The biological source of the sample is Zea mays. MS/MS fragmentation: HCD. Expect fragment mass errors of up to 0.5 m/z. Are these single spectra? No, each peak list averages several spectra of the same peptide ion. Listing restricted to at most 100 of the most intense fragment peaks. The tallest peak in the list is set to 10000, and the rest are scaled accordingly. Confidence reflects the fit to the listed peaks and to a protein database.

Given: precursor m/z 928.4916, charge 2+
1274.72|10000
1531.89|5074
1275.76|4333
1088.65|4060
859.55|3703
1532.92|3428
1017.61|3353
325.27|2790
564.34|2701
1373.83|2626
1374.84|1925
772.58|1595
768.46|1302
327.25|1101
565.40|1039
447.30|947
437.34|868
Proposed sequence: GPAVGTVADASASVIGEGAVK 0.90
Monoisotopic mass: 1854.9687 Da | Bonds covered: 7 of 20 | Stretches of unproven order: G1-V4, G5-T6, A8-D9, S11-A12, V14-K21
Annotation: 772.58 [y8], 859.55 [y9], 1017.61 [y11], 1088.65 [y12], 1274.72 [y14], 1373.83 [y15], 1531.89 [y17], 325.27 [b4], 768.46 [b9], 564.34 [b7-H2O], 565.40 [b7-H2O 13C], 1275.76 [y14 13C], 1374.84 [y15 13C], 1532.92 [y17 13C]